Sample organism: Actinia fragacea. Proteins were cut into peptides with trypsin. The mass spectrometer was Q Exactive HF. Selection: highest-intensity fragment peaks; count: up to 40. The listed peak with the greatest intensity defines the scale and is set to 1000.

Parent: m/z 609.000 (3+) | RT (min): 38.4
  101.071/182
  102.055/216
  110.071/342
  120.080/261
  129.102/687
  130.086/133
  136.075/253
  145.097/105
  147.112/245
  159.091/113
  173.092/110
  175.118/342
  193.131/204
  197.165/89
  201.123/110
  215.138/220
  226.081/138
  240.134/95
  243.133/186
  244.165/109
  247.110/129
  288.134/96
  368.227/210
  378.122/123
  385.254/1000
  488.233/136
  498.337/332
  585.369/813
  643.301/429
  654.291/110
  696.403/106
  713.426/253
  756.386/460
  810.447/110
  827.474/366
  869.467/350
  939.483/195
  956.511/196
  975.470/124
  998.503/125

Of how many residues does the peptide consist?
Peptide length = 15 residues.

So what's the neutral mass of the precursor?
The neutral mass is 1823.978 Da, from (m/z − 1.00728) × 3.

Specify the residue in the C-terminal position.
That is arginine (R).

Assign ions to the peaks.
y1 175.118, y3 385.254, y3^2 193.131, y4 498.337, y5 585.369, y6 713.426, y7 827.474, y8 956.511, b5 643.301, b6 756.386, b7 869.467, b8 998.503, y3-NH3 368.227, y6-NH3 696.403, y7-NH3 810.447, y8-NH3 939.483, b2-NH3 240.134, b2-H2O^2 120.080, internal-SI 201.123, internal-EL-CO 215.138, internal-EL 243.133, Imm-Q 101.071, Imm-E 102.055

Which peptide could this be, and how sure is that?
KQEQELLENQSIPLR
Confidence: 99%

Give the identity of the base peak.
The ion observed at m/z 385.254 is y3. It represents the last 3 residues (PLR), charge 1+.

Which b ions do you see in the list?
b5, b6, b7 and b8.

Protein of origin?
Adenylate kinase 7-like (LOC116302742, A0A6P8IMA0, Actinia tenebrosa), residues 650 to 664.